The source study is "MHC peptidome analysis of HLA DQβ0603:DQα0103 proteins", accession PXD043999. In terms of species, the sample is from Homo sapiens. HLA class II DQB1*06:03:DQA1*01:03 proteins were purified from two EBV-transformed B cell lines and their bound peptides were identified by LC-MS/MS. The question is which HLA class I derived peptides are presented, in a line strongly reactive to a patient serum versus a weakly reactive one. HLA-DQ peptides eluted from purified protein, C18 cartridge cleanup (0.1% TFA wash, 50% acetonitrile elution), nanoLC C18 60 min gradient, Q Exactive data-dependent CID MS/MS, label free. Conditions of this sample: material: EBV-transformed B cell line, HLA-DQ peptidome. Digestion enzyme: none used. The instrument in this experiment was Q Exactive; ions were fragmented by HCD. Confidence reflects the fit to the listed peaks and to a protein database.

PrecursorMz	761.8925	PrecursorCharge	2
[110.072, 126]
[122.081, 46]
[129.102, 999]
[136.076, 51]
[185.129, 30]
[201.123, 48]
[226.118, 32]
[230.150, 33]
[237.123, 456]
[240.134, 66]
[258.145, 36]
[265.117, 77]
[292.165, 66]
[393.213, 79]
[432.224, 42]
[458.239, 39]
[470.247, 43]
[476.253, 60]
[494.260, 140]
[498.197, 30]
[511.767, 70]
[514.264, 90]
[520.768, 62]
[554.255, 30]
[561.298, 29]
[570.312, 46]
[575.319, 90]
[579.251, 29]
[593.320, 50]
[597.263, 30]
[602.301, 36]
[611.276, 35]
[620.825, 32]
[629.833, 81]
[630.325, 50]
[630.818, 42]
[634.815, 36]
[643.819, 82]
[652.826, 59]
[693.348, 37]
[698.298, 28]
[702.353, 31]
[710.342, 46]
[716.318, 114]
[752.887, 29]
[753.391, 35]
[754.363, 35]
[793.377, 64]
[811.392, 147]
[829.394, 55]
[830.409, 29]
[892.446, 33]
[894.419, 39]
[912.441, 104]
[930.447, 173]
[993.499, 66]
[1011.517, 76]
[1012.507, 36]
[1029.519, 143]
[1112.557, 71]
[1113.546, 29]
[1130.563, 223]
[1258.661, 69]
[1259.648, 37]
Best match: TYKTVTISDHGTVT
Probability correct: 0.99
Formula: C66H107N17O24
Calculated mass: 1521.7675 Da
Precursor mass error: +1.9 ppm
Protein's organism: Homo sapiens
Assigned peaks: H immonium = 110.072 | Y immonium = 136.076 | y2-H2O+ = 201.123 | internal KT = 230.150 | a2+ = 237.123 | internal GTV-H2O = 240.134 | internal GTV = 258.145 | b2+ = 265.117 | internal YK = 292.165 | b3+ = 393.213 | b4-H2O+ = 476.253 | b4+ = 494.260 | y5+ = 514.264 | b5-H2O+ = 575.319 | b5+ = 593.320 | b11++ = 602.301 | y6-H2O+ = 611.276 | y12-H2O++ = 620.825 | y12++ = 629.833 | b12-H2O++ = 643.819 | b12++ = 652.826 | b13-H2O++ = 693.348 | b13++ = 702.353 | y7+ = 716.318 | p-H2O++ = 752.887 | p-H2O++ isotope = 753.391 | y8-H2O+ = 811.392 | y8+ = 829.394 | y9-H2O+ = 912.441 | y9+ = 930.447 | y10-H2O+ = 1011.517 | y10+ = 1029.519 | y11-H2O+ = 1112.557 | y11+ = 1130.563 | y12+ = 1258.661